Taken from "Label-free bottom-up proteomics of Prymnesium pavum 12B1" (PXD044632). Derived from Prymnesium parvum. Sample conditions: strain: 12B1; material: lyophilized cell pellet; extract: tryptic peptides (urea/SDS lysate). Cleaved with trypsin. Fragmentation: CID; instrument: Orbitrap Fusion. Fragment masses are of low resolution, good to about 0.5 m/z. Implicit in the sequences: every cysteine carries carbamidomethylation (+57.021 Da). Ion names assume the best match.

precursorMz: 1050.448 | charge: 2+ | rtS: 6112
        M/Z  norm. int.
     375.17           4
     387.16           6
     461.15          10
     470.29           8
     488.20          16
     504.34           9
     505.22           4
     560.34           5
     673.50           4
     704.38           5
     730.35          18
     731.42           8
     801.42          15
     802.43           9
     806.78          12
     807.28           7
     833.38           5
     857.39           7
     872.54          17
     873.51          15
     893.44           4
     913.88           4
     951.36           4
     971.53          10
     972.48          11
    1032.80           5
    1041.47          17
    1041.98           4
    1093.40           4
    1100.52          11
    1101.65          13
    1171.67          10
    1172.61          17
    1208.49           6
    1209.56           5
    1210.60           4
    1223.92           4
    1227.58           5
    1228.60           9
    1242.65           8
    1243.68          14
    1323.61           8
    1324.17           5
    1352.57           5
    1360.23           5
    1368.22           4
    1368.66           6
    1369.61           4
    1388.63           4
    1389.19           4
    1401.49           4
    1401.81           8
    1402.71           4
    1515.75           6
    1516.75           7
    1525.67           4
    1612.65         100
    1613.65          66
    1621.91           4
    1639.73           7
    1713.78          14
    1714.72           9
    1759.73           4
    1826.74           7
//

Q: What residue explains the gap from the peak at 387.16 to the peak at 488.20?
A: Gap: 101.04 | Match: threonine (T) | Residue mass: 101.05

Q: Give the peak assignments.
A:
y7 833.38
y9 +EM 1093.40
y10 +D 1208.49
y12 +FC 1515.75
y13 +P 1612.65
y13++ 806.78
y14 +T 1713.78
y14++ 857.39
y15++ +L 913.88
b3 +LCL 387.16
b4 +T 488.20
b12 1525.67
b4-H2O 470.29
precursor-H2O++ 1041.47
y10 iso1 1209.56
y12 iso1 1516.75
y13 iso1 1613.65
y14 iso1 1714.72

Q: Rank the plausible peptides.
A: LCLTPFCDEMEEEEAVK
Confidence: near certain

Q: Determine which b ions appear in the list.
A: b3, b4 and b12.